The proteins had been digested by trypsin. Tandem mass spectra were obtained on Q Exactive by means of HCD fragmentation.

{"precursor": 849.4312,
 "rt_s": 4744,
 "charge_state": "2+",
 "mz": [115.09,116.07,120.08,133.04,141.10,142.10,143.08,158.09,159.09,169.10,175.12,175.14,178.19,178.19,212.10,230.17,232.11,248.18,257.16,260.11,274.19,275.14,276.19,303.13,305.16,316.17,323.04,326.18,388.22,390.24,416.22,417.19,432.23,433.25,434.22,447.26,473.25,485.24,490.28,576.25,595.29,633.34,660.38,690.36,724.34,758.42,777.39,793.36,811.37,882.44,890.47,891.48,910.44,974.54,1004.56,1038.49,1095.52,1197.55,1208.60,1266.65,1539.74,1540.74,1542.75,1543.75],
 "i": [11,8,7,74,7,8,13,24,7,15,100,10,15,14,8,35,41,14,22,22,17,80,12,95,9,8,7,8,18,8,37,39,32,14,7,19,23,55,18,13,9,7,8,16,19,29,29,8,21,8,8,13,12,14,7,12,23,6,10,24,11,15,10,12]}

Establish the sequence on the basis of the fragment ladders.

In neutral form, the 2+ precursor at m/z 849.4312 has a mass of 1696.848 Da.

y series, C-terminal residue first, counted from water plus a proton (19.018):
y1 175.12: +156.10 = R
y(n) 490.28: +315.16 = an open gap
y(n) 660.38: +170.10 = a mass that would fit A + V, or G + L/I
y(n) 974.54: +314.16 = an open gap
y(n) 1266.65: +292.11 = a mass that would fit E + Y
Last y ion to whole peptide (MH+): 431.21 = a mass that would fit D + S, after taking off the terminal +229.16

Reading the b ions from the N-terminus, with a proton (1.007) as the start:
b2 432.23: +431.22 = a mass that would fit A + M, or D + S, after taking off the terminal +229.16
b3 595.29: +163.06 = Y
b4 724.34: +129.05 = E
b5 811.37: +87.03 = S
b6 910.44: +99.07 = V
b7 1038.49: +128.05 = Q
b8 1095.52: +57.03 = G
b9 1208.60: +113.08 = L/I

These singly charged ions give only part of the sequence: [gap 431.22]YESVQGL[gap 315.16]R. L stands for leucine or isoleucine, which have the same mass.

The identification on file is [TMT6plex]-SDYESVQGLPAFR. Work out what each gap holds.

[TMT6plex]-SD accounts for the 431.22 gap (calc. 431.222).
PAF accounts for the 315.16 gap (calc. 315.158).
Its calculated mass is 1696.862 Da, and the precursor gives 1696.848.

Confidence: fairly confident, 90%
Annotation:
m/z 120.08: Imm-F
m/z 158.09: y1-NH3+
m/z 175.12: y1+
m/z 230.17: cleaved tag
m/z 305.16: y2-NH3+
m/z 316.17: PAF internal
m/z 432.23: b2+
m/z 473.25: y4-NH3+
m/z 490.28: y4+
m/z 595.29: b3+
m/z 660.38: y6+
m/z 724.34: b4+
m/z 793.36: b5-H2O+
m/z 811.37: b5+
m/z 882.44: a6+
m/z 910.44: b6+
m/z 974.54: y9+
m/z 1038.49: b7+
m/z 1095.52: b8+
m/z 1208.60: b9+
m/z 1266.65: y11+